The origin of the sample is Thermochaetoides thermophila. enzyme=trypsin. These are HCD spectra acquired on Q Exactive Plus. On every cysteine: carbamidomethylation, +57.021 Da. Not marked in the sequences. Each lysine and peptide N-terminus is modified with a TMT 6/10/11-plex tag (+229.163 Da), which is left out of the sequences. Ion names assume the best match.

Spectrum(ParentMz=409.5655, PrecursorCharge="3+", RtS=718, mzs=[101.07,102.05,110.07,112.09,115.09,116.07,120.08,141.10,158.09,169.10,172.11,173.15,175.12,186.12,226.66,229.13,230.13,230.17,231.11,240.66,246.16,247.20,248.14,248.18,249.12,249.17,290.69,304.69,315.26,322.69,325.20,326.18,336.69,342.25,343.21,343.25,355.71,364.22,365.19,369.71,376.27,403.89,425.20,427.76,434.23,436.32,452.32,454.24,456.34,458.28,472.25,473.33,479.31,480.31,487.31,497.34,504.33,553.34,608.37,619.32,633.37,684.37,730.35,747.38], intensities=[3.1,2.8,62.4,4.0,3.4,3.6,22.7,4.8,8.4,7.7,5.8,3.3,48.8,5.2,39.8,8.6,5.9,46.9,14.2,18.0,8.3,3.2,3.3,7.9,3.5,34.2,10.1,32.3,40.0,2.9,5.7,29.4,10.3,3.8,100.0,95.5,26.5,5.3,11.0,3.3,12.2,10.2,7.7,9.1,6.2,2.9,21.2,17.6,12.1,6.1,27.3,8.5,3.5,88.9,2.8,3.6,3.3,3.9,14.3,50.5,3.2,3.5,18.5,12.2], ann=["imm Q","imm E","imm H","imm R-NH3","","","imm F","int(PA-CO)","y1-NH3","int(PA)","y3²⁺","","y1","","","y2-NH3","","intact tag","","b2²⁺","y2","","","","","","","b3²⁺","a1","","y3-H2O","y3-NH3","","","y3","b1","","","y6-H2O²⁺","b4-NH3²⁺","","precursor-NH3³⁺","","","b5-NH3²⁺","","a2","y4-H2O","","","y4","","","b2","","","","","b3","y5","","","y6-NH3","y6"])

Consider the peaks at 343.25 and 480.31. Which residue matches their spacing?
A gap of 137.06 fits histidine (H), residue mass 137.06.

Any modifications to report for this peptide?
No.

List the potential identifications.
IHQFEPAR - very strong, 99%

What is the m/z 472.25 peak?
m/z 472.25 is assigned as y4, that is, the last 4 residues (EPAR), charge 1+.

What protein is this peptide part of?
NADP-dependent oxidoreductase domain-containing protein (CTHT_0067010, G0SGN7, Chaetomium thermophilum), residues 117 to 124.

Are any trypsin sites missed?
No, none.